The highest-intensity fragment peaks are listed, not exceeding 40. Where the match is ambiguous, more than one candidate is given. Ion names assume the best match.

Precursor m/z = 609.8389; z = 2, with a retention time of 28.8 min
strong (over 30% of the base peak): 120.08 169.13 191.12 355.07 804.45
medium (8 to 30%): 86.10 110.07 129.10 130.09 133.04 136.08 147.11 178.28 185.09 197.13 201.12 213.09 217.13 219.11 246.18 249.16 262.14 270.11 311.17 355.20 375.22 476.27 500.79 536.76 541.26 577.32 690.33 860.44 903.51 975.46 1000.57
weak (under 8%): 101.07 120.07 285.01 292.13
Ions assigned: {"147.11": "y1 +K", "246.18": "y2 +V", "375.22": "y3 +E", "476.27": "y4 +T", "577.32": "y5 +T", "804.45": "y7 +NI", "903.51": "y8 +V", "1000.57": "y9 +P", "500.79": "y9^2", "219.11": "b2 +FA", "129.10": "y1-H2O", "130.09": "y1-NH3", "191.12": "a2", "169.13": "internal PV-CO", "197.13": "internal PV", "311.17": "internal PVN", "86.10": "Imm-L/I", "120.08": "Imm-F"}
What it could be: {"FAPVNITTEVK": "99%"}
Mods: none | Precursor mass error: -1.9 ppm | Explained intensity: 63% | Bond coverage: 8 of 10 | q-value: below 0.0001 | Taxon: Homo sapiens | Neutral mass: 1217.663 Da

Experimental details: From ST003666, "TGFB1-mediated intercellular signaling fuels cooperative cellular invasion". Origin (species): Homo sapiens. Sample details: material: conditioned medium; strain: leader subpopulation. Protease: trypsin. Acquired on Thermo Orbitrap Fusion Lumos Tribrid with HCD.